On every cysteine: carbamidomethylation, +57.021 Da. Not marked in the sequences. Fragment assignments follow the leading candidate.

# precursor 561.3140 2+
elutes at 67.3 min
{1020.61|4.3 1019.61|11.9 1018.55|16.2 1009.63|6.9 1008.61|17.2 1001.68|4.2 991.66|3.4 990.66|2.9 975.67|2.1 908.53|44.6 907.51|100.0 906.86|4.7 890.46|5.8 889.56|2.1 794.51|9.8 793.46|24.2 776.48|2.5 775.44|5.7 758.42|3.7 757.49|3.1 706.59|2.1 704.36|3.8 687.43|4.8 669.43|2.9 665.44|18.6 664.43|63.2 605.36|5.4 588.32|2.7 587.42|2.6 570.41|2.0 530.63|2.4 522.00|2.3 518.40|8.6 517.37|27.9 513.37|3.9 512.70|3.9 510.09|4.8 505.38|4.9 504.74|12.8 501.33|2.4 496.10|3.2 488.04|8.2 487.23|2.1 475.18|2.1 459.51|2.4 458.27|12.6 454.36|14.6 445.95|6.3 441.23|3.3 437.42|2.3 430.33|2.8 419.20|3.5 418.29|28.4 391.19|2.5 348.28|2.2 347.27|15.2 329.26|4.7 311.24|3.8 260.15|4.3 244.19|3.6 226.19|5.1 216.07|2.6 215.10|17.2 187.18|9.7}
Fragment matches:
* 260.15 = y2
* 347.27 = y3
* 418.29 = y4
* 517.37 = y5
* 664.43 = y6
* 793.46 = y7
* 907.51 = y8
* 454.36 = y8(2+)
* 1008.61 = y9
* 504.74 = y9(2+)
* 215.10 = b2
* 458.27 = b4
* 605.36 = b5
* 704.36 = b6
* 975.67 = b9
* 889.56 = y8-H2O
* 890.46 = y8-NH3
* 311.24 = b3-H2O
* 441.23 = b4-NH3
* 588.32 = b5-NH3
* 687.43 = b6-NH3
* 757.49 = b7-H2O
* 758.42 = b7-NH3
* 187.18 = a2
* 430.33 = a4
* 419.20 = y4 M+1
* 518.40 = y5 M+1
* 665.44 = y6 M+1
* 794.51 = y7 M+1
* 908.53 = y8 M+1
* 1009.63 = y9 M+1
Best hit: LTNEFVASLK
How sure: 99%
Could also be: none in contention
Formula: C51H84N12O16
Calculated mass: 1120.6128 Da
Mass error: +0.6 ppm
Explained intensity: 78%
Bond coverage: 9 of 9
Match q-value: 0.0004
Source protein: Trigger factor (tig, Q601G9)
Residues: 250-259
Organism: Mesomycoplasma hyopneumoniae
Order not shown by the fragments: none

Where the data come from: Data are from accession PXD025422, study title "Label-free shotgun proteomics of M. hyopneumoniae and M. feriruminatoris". Species listed for the study: Mesomycoplasma hyopneumoniae 232 and Mycoplasma feriruminatoris. Sample conditions: strain: 232; material: cells; medium: Hayflick medium without glucose with 0.5% sodium pyruvate; time: 48 h growth. enzyme=trypsin. The peptide ions were fragmented by CID; the mass spectrometer was LTQ Orbitrap Velos. Fragment m/z values are accurate only to about 0.5.